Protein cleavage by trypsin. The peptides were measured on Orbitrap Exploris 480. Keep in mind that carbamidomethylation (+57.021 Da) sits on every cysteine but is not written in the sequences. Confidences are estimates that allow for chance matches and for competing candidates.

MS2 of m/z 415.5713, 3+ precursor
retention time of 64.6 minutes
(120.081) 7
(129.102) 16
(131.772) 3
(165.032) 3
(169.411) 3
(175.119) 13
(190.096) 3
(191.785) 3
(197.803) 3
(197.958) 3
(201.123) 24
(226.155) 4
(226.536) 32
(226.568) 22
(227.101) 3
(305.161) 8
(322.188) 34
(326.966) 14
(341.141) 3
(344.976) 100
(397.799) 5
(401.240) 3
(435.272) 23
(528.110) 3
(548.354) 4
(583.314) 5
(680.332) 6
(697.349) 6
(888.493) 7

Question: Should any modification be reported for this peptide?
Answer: Nope.

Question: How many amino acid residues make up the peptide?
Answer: 10 residues long.

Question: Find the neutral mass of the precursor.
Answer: First m/z − 1.00728, then × 3: 1243.692 Da.

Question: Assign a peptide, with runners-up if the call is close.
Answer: DLKPENLLFR 99%

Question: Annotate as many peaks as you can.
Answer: F immonium (120.08), y1 (175.12), a2 (201.12), y2-17 (305.16), y2 (322.19), y3 (435.27), y4 (548.35), b5 (583.31), b6-17 (680.33), b6 (697.35), y7 (888.49)

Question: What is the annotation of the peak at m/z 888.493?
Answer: mz=888.493; ion=y7; description=the last 7 residues (PENLLFR), charge 1+

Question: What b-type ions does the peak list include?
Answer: b5 and b6.